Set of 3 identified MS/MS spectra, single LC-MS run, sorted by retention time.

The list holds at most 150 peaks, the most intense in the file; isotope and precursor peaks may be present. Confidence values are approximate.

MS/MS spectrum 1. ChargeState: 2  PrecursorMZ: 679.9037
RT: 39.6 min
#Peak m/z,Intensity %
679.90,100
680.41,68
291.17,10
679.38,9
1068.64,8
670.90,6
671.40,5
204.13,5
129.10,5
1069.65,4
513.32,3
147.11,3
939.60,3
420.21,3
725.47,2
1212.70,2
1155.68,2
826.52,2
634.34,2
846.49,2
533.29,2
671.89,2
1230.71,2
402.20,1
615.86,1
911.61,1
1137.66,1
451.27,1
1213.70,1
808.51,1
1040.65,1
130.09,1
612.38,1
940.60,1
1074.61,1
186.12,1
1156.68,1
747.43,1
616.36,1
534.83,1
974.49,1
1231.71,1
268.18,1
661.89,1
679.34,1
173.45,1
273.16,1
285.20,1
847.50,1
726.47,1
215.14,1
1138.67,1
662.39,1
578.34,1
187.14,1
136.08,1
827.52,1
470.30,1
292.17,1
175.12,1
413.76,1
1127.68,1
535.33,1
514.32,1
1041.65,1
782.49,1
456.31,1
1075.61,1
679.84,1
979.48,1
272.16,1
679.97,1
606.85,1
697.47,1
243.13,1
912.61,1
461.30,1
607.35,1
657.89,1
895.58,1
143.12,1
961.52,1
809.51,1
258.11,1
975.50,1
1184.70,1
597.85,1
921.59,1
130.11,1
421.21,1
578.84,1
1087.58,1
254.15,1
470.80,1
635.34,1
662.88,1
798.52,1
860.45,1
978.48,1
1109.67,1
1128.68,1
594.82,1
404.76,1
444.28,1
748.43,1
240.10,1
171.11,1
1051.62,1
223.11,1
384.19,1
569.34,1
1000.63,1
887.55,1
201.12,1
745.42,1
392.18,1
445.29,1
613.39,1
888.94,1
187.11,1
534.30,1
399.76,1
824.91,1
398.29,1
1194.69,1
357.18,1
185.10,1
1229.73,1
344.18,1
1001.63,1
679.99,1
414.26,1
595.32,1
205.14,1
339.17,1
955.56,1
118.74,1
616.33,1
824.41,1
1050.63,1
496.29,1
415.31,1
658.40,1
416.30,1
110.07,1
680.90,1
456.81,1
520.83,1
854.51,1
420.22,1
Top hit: KRLDVLTLESGK
Est. probability: 99%
Theoretical neutral mass: 1357.7929 Da; Source protein: Hydrogenase-4 component A, iron-sulfur cluster containing subunit (hyfA, A0AA86ANB0); Residues whose order the peaks leave open: none
Peaks accounted for: 129.10 is y1-H2O; 130.09 is y1-NH3; 130.11 is y1-H2O iso1; 147.11 is y1; 186.12 is y2-H2O; 187.11 is y2-NH3; 187.14 is int(LT-CO); 204.13 is y2; 205.14 is y2 iso1; 215.14 is int(LT); 243.13 is int(LE); 268.18 is b2-NH3; 273.16 is y3-H2O; 285.20 is b2; 291.17 is y3; 292.17 is y3 iso1; 344.18 is int(TLE); 398.29 is b3; 402.20 is y4-H2O; 404.76 is b7-H2O^2+; 413.76 is b7^2+; 414.26 is b7^2+ iso1; 420.21 is y4; 421.21 is y4 iso1; 461.30 is b8-H2O^2+; 470.30 is b8^2+; 470.80 is b8^2+ iso1; 496.29 is b4-NH3; 513.32 is b4; 514.32 is b4 iso1; 533.29 is y5; 534.30 is y5 iso1; 534.83 is b9^2+; 535.33 is b9^2+ iso1; 569.34 is b10-H2O^2+; 578.34 is b10^2+; 578.84 is b10^2+ iso1; 597.85 is b11-H2O^2+; 606.85 is b11^2+; 607.35 is b11^2+ iso1; 612.38 is b5; 613.39 is b5 iso1; 615.86 is y11^2+; 616.33 is y6-H2O; 616.36 is y11^2+ iso1; 634.34 is y6; 635.34 is y6 iso1; 670.90 is prec-H2O^2+; 671.40 is prec-H2O^2+ iso1; 679.90 is prec^2+; 680.41 is prec^2+ iso1; 680.90 is prec^2+ iso2; 697.47 is a6; 725.47 is b6; 726.47 is b6 iso1; 747.43 is y7; 748.43 is y7 iso1; 798.52 is a7; 808.51 is b7-H2O; 809.51 is b7-H2O iso1; 826.52 is b7; 827.52 is b7 iso1; 846.49 is y8; 847.50 is y8 iso1; 911.61 is a8; 912.61 is a8 iso1; 921.59 is b8-H2O; 939.60 is b8; 940.60 is b8 iso1; 961.52 is y9; 1040.65 is a9; 1041.65 is a9 iso1; 1050.63 is b9-H2O; 1051.62 is b9-NH3; 1068.64 is b9; 1069.65 is b9 iso1; 1074.61 is y10; 1075.61 is y10 iso1; 1127.68 is a10; 1128.68 is a10 iso1; 1137.66 is b10-H2O; 1138.67 is b10-H2O iso1; 1155.68 is b10; 1156.68 is b10 iso1; 1184.70 is a11; 1194.69 is b11-H2O; 1212.70 is b11; 1213.70 is b11 iso1; 1230.71 is y11; 1231.71 is y11 iso1

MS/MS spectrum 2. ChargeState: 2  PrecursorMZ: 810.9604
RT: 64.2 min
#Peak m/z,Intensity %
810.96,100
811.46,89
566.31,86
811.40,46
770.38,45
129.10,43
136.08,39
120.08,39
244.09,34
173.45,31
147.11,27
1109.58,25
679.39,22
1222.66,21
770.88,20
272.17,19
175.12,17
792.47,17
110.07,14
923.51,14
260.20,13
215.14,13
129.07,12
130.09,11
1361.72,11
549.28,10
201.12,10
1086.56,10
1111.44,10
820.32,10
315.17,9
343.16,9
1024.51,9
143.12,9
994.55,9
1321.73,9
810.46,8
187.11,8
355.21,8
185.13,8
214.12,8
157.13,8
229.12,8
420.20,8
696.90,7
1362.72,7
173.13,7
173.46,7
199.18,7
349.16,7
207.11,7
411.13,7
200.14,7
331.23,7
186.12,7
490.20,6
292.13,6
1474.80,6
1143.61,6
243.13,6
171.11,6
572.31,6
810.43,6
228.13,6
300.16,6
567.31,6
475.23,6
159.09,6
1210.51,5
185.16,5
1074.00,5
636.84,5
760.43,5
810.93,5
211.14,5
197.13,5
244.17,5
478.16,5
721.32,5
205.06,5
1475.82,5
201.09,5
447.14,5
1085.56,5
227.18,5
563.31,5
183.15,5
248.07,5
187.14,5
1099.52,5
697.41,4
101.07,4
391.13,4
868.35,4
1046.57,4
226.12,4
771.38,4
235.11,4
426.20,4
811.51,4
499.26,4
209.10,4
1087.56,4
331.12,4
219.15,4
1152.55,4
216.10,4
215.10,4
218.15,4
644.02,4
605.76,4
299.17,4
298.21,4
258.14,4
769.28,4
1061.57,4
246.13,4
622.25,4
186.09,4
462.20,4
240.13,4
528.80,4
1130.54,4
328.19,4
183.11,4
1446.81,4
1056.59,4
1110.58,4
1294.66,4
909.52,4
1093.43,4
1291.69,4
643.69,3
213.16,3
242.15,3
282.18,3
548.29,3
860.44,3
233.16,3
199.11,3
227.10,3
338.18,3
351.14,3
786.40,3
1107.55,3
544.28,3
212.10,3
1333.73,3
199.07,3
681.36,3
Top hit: VENRPVTLFSFALK
Est. probability: 99%
Theoretical neutral mass: 1619.9035 Da; Source protein: diguanylate cyclase (SMUL_0525, A0AA86DYM5); Residues whose order the peaks leave open: V1-E2, P5-L8
Peaks accounted for: 120.08 is imm(F); 129.10 is y1-H2O; 130.09 is y1-NH3; 147.11 is y1; 201.12 is a2; 229.12 is b2; 260.20 is y2; 315.17 is a3; 331.23 is y3; 343.16 is b3; 499.26 is b4; 528.80 is b9^2+; 563.31 is b10-H2O^2+; 572.31 is b10^2+; 636.84 is b11-H2O^2+; 681.36 is b12^2+; 696.90 is y12^2+; 697.41 is y12^2+ iso1; 810.96 is prec^2+; 811.46 is prec^2+ iso1; 909.52 is b8; 1056.59 is b9; 1143.61 is b10; 1333.73 is a12; 1361.72 is b12; 1362.72 is b12 iso1; 1446.81 is a13; 1474.80 is b13; 1475.82 is b13 iso1
Likely co-fragmented peptide: GADVM[Oxidation]GSADYQVIDAMLIPNHAK/3 at m/z 811.39, with 129.07 is b2; 218.15 is y2; 244.09 is b3; 355.21 is y3; 490.20 is b5; 566.31 is y5; 679.39 is y6; 792.47 is y7; 820.32 is b9; 923.51 is y8; 994.55 is y9; 1109.58 is y10; 1111.44 is b11; 1210.51 is b12; 1222.66 is y11; 1321.73 is y12

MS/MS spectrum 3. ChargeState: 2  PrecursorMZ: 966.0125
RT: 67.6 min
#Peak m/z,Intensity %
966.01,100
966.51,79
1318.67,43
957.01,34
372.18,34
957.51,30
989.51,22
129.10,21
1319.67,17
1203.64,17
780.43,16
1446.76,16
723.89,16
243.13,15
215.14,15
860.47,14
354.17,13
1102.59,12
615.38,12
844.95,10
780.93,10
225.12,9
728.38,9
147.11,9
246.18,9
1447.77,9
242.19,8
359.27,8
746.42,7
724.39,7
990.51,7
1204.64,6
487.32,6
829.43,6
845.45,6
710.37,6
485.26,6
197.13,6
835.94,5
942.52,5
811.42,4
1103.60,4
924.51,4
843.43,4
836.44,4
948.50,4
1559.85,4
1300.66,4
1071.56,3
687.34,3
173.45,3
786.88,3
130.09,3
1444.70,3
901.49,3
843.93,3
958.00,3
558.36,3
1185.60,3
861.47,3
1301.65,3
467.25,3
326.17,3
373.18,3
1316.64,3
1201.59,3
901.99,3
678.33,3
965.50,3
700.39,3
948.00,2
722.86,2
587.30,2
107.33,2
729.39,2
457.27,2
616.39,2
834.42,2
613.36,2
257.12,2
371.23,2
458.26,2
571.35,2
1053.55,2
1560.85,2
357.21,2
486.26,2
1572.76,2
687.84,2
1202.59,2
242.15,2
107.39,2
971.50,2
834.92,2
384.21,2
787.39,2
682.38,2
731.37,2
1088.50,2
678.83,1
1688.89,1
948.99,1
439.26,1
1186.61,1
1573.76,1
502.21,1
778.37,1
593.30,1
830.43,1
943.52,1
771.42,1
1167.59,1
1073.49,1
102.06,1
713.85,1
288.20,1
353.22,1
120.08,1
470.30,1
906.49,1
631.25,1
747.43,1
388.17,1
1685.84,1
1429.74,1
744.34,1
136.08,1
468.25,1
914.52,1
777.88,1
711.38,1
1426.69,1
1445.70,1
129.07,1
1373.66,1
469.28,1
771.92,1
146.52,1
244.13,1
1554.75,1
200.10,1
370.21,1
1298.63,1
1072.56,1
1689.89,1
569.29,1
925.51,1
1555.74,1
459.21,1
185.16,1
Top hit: EIELKDTIENMGAQLVK
Est. probability: 99%
Theoretical neutral mass: 1930.0081 Da; Source protein: Chaperonin GroEL (groL, A0AA86AMM9); Residues whose order the peaks leave open: none
Peaks accounted for: 102.06 is a1; 129.07 is int(GA); 129.10 is y1-H2O; 130.09 is y1-NH3; 147.11 is y1; 200.10 is int(AQ); 215.14 is a2; 225.12 is b2-H2O; 242.15 is int(QL); 242.19 is int(LK); 243.13 is b2; 244.13 is int(KD); 246.18 is y2; 257.12 is int(GAQ); 353.22 is int(ELK-H2O); 354.17 is b3-H2O; 357.21 is int(LKD); 359.27 is y3; 370.21 is int(GAQL); 371.23 is int(ELK); 372.18 is b3; 373.18 is b3 iso1; 388.17 is int(MGAQ); 457.27 is a4; 458.26 is int(LKDT); 459.21 is int(DTIE); 467.25 is b4-H2O; 470.30 is y4-NH3; 485.26 is b4; 486.26 is y9-H2O^2+; 487.32 is y4; 558.36 is y5; 593.30 is b10^2+; 613.36 is b5; 615.38 is y6; 616.39 is y6 iso1; 678.33 is b12-H2O^2+; 678.83 is b12-H2O^2+ iso1; 687.34 is b12^2+; 687.84 is b12^2+ iso1; 700.39 is a6; 710.37 is b6-H2O; 711.38 is b6-H2O iso1; 713.85 is b13-H2O^2+; 722.86 is b13^2+; 723.89 is y13^2+; 724.39 is y13^2+ iso1; 728.38 is b6; 729.39 is b6 iso1; 746.42 is y7; 747.43 is y7 iso1; 771.42 is y14-H2O^2+; 771.92 is y14-H2O^2+ iso1; 777.88 is b14-H2O^2+; 778.37 is b14-NH3^2+; 780.43 is y14^2+; 780.93 is y14^2+ iso1; 786.88 is b14^2+; 787.39 is b14^2+ iso1; 811.42 is b7-H2O; 829.43 is b7; 830.43 is b7 iso1; 834.42 is b15-H2O^2+; 834.92 is b15-H2O^2+ iso1; 835.94 is y15-H2O^2+; 836.44 is y15-H2O^2+ iso1; 843.43 is b15^2+; 843.93 is b15^2+ iso1; 844.95 is y15^2+; 845.45 is y15^2+ iso1; 860.47 is y8; 861.47 is y8 iso1; 901.49 is y16^2+; 901.99 is y16^2+ iso1; 914.52 is a8; 924.51 is b8-H2O; 925.51 is b8-H2O iso1; 942.52 is b8; 943.52 is b8 iso1; 957.01 is prec-H2O^2+; 957.51 is prec-H2O^2+ iso1; 958.00 is prec-H2O^2+ iso2; 966.01 is prec^2+; 966.51 is prec^2+ iso1; 971.50 is y9-H2O; 989.51 is y9; 990.51 is y9 iso1; 1053.55 is b9-H2O; 1071.56 is b9; 1072.56 is b9 iso1; 1102.59 is y10; 1103.60 is y10 iso1; 1167.59 is b10-H2O; 1185.60 is b10; 1186.61 is b10 iso1; 1203.64 is y11; 1204.64 is y11 iso1; 1298.63 is b11-H2O; 1300.66 is y12-H2O; 1301.65 is y12-H2O iso1; 1316.64 is b11; 1318.67 is y12; 1319.67 is y12 iso1; 1373.66 is b12; 1426.69 is b13-H2O; 1429.74 is y13-NH3; 1444.70 is b13; 1445.70 is b13 iso1; 1446.76 is y13; 1447.77 is y13 iso1; 1554.75 is b14-H2O; 1555.74 is b14-H2O iso1; 1559.85 is y14; 1560.85 is y14 iso1; 1572.76 is b14; 1573.76 is b14 iso1; 1685.84 is b15; 1688.89 is y15; 1689.89 is y15 iso1

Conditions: Organisms in this study: Sulfurospirillum multivorans and Sulfurospirillum cavolei NBRC 109482. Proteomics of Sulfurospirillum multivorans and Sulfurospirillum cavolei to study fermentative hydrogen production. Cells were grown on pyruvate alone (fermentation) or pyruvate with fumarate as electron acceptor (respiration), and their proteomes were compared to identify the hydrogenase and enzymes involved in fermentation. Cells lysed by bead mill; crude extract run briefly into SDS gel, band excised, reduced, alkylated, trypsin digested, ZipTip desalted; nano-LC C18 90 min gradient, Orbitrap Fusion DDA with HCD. Experimental condition: material: cells; extract: crude extract, short SDS gel cleanup. Digestion was done with trypsin. Fragment spectra were generated by HCD and measured on Orbitrap Fusion.